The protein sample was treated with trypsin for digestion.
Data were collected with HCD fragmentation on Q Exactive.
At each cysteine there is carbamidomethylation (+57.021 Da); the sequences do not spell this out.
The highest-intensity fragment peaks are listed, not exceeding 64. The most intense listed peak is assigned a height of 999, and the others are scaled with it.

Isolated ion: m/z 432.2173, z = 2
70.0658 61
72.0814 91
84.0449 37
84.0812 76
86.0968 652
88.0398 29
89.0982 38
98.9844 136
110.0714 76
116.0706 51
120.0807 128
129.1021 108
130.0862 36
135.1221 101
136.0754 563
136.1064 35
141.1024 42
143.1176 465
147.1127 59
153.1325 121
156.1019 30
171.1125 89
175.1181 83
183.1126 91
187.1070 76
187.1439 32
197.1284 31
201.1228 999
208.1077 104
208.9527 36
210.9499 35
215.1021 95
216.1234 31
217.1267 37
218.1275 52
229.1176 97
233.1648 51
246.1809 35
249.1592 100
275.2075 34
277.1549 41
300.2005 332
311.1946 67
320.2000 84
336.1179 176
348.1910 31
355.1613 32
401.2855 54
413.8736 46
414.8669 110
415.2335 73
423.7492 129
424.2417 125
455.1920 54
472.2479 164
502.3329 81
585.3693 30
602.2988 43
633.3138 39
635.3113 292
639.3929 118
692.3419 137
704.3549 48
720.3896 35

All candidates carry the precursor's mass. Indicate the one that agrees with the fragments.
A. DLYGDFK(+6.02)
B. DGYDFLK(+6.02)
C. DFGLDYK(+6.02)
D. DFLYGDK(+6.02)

A, which is DLYGDFK(+6.02). Per candidate, the matched b and y ions number 5 for A, 2 for B, 1 for C and 1 for D.

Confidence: 99%
Ion assignments: a2 at 201.12, Imm-L/I at 86.10, Imm-Y at 136.08, y2 at 300.20, y5 at 635.31, int. YGD at 336.12, y4 at 472.25, Imm-F at 120.08, y1 at 153.13, y1-H2O at 135.12, int. LY-CO at 249.16, b2 at 229.12, int. LY at 277.15, y1-NH3 at 136.11, a1 at 88.04